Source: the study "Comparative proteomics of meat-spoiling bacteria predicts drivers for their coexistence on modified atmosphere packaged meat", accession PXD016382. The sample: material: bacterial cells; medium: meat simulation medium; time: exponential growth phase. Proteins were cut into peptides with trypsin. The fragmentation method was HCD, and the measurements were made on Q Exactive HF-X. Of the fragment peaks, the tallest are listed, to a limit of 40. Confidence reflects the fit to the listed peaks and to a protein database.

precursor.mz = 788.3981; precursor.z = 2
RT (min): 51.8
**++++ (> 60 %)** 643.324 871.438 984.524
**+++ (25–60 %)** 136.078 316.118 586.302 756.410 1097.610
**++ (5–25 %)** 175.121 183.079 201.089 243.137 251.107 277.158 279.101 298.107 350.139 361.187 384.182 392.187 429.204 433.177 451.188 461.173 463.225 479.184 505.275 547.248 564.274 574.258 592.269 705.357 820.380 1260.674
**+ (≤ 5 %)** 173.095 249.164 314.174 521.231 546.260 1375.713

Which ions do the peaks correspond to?
175.121: y1, 361.187: y3, 586.302: y6, 643.324: y7, 756.410: y8, 871.438: y9, 984.524: y10, 1097.610: y11, 1260.674: y12, 1375.713: y13, 201.089: b2, 316.118: b3, 479.184: b4, 592.269: b5, 705.357: b6, 820.380: b7, 183.079: b2-H2O, 298.107: b3-H2O, 461.173: b4-H2O, 574.258: b5-H2O, 173.095: a2, 451.188: a4, 564.274: a5, 249.164: internal-YL-CO, 251.107: internal-DY-CO, 277.158: internal-YL, 279.101: internal-DY, 350.139: internal-ADY, 392.187: internal-DYL, 463.225: internal-ADYL, 505.275: internal-DYLI, 136.078: Imm-Y

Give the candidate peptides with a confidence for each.
  EADYLIDIGPGAGER, high